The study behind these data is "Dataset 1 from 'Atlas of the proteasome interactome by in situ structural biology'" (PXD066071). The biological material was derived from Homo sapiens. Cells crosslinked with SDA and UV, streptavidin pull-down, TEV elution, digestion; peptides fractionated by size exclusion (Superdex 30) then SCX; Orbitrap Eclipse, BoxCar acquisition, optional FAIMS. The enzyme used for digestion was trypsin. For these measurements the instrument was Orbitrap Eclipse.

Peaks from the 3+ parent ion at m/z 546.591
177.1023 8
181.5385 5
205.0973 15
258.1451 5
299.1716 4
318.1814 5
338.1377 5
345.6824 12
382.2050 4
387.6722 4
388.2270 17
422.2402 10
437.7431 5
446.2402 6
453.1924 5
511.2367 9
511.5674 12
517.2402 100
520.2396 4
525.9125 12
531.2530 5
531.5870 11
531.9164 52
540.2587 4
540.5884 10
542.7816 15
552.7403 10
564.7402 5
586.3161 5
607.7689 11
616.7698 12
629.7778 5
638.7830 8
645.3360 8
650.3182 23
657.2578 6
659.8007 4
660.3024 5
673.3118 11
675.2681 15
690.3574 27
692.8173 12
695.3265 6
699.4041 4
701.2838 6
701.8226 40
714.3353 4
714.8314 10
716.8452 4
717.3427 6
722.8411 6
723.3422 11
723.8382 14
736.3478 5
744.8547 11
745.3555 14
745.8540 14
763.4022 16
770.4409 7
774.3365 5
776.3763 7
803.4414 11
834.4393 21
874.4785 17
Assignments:
| m/z | ion |
|---|---|
| 422.2402 | y3 +FQK |
| 717.3427 | y12 2+ |
| 745.8540 | y13 2+ +G |
| 205.0973 | b2 +FG |
| 318.1814 | b3 +I |
| 446.2402 | b4 +Q |
| 645.3360 | b6 +AQ |
| 776.3763 | b7 +M |
| 258.1451 | y2-NH3 |
| 552.7403 | y9-NH3 2+ |
| 177.1023 | a2 |
| 540.5884 | parent-H2O 3+ |
Top candidate: FGIQAQMVTTDFQK plus an aluminium ion in place of three protons (+23.958 Da), site not determined (low)
Measured neutral mass: 1636.751 Da